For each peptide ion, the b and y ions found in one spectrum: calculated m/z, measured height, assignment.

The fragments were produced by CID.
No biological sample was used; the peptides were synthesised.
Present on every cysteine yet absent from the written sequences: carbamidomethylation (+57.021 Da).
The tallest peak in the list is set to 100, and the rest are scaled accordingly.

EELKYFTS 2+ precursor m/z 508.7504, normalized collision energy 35
207.098 59 y2
259.092 8 b2
354.166 46 y3
372.177 5 b3
379.708 13 y6²⁺
444.229 3 y7²⁺
456.229 15 b7²⁺
500.271 100 b4
517.229 77 y4
645.324 85 y5
758.408 28 y6
810.403 8 b6
911.451 13 b7

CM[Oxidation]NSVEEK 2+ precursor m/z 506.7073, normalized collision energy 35
276.155 100 y2
296.153 4 y5²⁺
308.073 32 b2
405.198 64 y3
426.692 14 y7²⁺
591.298 43 y5
608.217 14 b5
705.341 100 y6
737.259 50 b6
852.377 7 y7
866.302 11 b7

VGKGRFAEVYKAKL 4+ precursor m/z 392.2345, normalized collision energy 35
311.700 2 y5²⁺
331.234 2 y3
361.234 6 y6²⁺
423.235 5 b8²⁺
427.915 6 y11³⁺
459.329 4 y4
470.614 15 y12³⁺
472.769 5 b9²⁺
478.945 24 b13³⁺
489.621 100 y13³⁺
554.301 2 b10²⁺
622.392 2 y5
641.369 5 y11²⁺
653.867 1 b12²⁺